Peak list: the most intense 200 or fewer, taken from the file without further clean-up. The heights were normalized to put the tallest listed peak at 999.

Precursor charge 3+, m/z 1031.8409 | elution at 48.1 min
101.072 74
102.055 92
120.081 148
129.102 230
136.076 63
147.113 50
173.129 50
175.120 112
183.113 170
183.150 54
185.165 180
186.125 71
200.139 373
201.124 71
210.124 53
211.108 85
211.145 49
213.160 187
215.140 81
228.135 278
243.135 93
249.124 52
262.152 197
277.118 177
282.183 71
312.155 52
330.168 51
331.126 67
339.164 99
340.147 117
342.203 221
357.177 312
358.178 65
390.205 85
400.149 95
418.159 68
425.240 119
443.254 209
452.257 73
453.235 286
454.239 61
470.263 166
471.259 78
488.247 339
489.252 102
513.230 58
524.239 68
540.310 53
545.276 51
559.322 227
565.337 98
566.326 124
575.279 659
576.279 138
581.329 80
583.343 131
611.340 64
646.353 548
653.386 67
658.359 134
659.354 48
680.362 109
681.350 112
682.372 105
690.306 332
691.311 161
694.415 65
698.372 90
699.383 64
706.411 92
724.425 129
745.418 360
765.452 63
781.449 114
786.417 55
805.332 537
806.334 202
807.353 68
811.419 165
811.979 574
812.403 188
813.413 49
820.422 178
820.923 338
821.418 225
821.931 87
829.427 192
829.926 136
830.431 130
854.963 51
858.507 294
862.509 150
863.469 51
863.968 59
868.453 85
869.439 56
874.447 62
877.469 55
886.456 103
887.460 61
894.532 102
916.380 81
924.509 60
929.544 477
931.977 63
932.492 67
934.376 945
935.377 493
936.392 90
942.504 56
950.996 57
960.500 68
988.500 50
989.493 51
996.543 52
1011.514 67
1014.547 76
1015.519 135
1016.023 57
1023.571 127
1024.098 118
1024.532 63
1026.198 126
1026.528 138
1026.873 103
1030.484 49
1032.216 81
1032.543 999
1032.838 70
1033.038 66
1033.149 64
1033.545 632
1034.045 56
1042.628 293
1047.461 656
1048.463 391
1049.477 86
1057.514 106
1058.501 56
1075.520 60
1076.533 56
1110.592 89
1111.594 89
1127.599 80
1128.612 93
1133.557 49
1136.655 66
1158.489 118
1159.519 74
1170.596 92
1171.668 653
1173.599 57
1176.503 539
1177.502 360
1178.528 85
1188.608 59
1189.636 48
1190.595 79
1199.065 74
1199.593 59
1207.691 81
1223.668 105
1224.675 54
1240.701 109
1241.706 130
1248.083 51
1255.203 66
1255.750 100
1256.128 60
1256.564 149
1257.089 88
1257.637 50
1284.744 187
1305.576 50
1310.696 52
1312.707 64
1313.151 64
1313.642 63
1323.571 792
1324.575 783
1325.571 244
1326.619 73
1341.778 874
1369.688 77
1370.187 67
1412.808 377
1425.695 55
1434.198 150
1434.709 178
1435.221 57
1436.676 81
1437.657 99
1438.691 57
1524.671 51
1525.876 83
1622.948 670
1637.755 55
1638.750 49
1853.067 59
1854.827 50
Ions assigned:
175.120	y1
262.152	y2
488.247	y4
575.279	y5
690.306	y6
805.332	y7
934.376	y8
1047.461	y9
524.239	y9 2+
1176.503	y10
1323.571	y11
228.135	b2
357.177	b3
470.263	b4
583.343	b5
698.372	b6
1240.701	b11
1158.489	y10-H2O
210.124	b2-H2O
211.108	b2-NH3
339.164	b3-H2O
340.147	b3-NH3
453.235	b4-NH3
565.337	b5-H2O
680.362	b6-H2O
681.350	b6-NH3
1110.592	b10-NH3
1223.668	b11-NH3
1310.696	b12-NH3
820.422	b15-H2O 2+
820.923	b15-NH3 2+
950.996	b17-NH3 2+
1015.519	b18-NH3 2+
101.072	a1
200.139	a2
173.129	internal LS-CO
183.113	internal LS-H2O
186.125	internal GK
201.124	internal LS
215.140	internal EL-CO
243.135	internal EL
249.124	internal FE-CO
277.118	internal FE
312.155	internal LSE-H2O
330.168	internal LSE
331.126	internal SEN
342.203	internal VEL
390.205	internal IFE
418.159	internal SENS
443.254	internal ILSE
102.055	imm E
120.081	imm F
358.178	b3 isotope
454.239	b4-NH3 isotope
489.252	y4 isotope
576.279	y5 isotope
691.311	y6 isotope
806.334	y7 isotope
821.418	b15-NH3 2+ isotope
935.377	y8 isotope
1016.023	b18-NH3 2+ isotope
1048.463	y9 isotope
1111.594	b10-NH3 isotope
1177.502	y10 isotope
1224.675	b11-NH3 isotope
1241.706	b11 isotope
1324.575	y11 isotope
1325.571	y11 2nd isotope
Likeliest peptide: QVELLDMGKILSENSIFEIEDDSPESR (confidence 99%)
Modified residues: none
Elemental formula: C132H213N33O50S
Intensity explained: 45%
Bonds covered: 16 of 26
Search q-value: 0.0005
Protein's organism: Methanococcus maripaludis
Precursor neutral mass: 3092.501 Da
Residues whose order the peaks leave open: Q1-V2, M7-L11, S12-I16, P24-E25

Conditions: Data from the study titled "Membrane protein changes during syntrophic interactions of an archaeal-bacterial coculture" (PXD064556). Organisms in this study: Nitratidesulfovibrio vulgaris str. Hildenborough and Methanococcus maripaludis S2. Experimental condition: treatment: monoculture; material: whole cells; medium: CCMA medium, anaerobic, 37 °C; time: stationary phase. Digestion was done with trypsin. Data were collected with HCD fragmentation on Orbitrap Exploris 480.